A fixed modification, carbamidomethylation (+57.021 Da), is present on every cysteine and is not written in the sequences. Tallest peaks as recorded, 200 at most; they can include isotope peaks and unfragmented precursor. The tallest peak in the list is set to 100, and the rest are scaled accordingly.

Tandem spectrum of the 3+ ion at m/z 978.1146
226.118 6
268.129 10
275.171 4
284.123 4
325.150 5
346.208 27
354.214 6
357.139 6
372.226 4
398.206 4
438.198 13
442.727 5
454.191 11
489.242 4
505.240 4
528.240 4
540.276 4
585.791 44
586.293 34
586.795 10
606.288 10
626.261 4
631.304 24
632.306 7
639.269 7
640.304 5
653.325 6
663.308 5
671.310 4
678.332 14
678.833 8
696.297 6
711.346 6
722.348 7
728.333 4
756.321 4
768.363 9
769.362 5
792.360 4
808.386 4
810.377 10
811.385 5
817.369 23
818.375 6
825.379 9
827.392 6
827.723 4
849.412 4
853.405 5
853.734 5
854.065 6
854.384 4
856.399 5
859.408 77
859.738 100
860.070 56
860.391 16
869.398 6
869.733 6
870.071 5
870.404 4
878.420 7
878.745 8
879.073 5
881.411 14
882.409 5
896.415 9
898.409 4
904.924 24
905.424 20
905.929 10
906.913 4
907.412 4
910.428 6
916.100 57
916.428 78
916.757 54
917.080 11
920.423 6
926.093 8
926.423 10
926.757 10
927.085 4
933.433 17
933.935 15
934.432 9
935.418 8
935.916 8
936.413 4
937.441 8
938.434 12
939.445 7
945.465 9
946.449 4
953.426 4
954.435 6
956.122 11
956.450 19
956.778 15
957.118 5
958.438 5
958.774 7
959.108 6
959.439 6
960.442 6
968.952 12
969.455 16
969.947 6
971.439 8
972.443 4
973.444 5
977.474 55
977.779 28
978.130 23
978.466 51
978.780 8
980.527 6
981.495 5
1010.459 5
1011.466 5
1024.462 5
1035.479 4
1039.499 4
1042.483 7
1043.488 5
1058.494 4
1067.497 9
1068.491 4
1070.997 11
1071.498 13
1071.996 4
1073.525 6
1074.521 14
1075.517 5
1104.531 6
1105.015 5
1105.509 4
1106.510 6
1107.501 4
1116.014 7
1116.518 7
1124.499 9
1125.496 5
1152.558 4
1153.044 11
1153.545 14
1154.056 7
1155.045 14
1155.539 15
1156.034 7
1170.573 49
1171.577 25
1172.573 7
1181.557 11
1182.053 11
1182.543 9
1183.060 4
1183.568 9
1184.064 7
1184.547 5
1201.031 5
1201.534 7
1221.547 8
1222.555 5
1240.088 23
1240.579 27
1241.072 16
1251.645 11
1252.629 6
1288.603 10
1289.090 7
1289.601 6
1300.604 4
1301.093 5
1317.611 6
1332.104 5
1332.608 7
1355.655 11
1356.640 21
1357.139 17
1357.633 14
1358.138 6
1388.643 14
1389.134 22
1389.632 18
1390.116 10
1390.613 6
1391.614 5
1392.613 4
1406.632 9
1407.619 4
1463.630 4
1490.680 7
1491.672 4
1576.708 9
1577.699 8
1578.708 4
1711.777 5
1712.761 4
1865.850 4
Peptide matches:
  GEP[Oxidation]GPP[Oxidation]GPAGFAGPP[Oxidation]GADGQPGAKGEP[Oxidation]GDAGAK 0.65
  anything else 0.35
Peak labels: int GPA (226.118), int P[Oxidation]GP (268.129), y3 (275.171), int GPP[Oxidation]G (325.150), y4 (346.208), int PGAK (354.214), b4 (357.139), int P[Oxidation]GPP[Oxidation]G (438.198), b5 (454.191), int PGAKGE (540.276), y13^2 (585.791), y13^2 iso1 (586.293), y13^2 iso2 (586.795), y7 (631.304), y7 iso1 (632.306), y15^2 (678.332), y15^2 iso1 (678.833), b9 (792.360), y9 (817.369), y9 iso1 (818.375), y19^2 (856.399), y20-NH3^2 (896.415), y20^2 (904.924), y20^2 iso1 (905.424), y20^2 iso2 (905.929), y31^3 (916.100), y31^3 iso1 (916.428), y31^3 iso2 (916.757), y21^2 (933.433), y21^2 iso1 (933.935), y21^2 iso2 (934.432), y10 (945.465), y32^3 (959.108), y32^3 iso1 (959.439), y22^2 (968.952), y22^2 iso1 (969.455), y23^2 (1042.483), b24^2 (1058.494), y24^2 (1070.997), y24^2 iso1 (1071.498), y24^2 iso2 (1071.996), y12 (1073.525), y25^2 (1106.510), b13 (1124.499), b13 iso1 (1125.496), y13-H2O (1152.558), y26^2 (1155.045), y26^2 iso1 (1155.539), y26^2 iso2 (1156.034), y13 (1170.573), y13 iso1 (1171.577), y13 iso2 (1172.573), b14 (1221.547), b14 iso1 (1222.555), y28^2 (1240.088), y28^2 iso1 (1240.579), y28^2 iso2 (1241.072), y29^2 (1288.603), y15 (1355.655), y19 (1711.777), y21 (1865.850)

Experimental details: Source organism: Homo sapiens. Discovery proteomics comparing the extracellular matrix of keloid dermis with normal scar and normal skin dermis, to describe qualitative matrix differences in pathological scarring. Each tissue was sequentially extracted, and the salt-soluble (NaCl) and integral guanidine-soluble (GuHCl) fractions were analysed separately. Experimental condition: material: dermis (de-epithelialized skin); extract: 4 M guanidine hydrochloride (integral ECM fraction). The peptides come from proteins digested with trypsin. Tandem mass spectra were obtained on Q Exactive.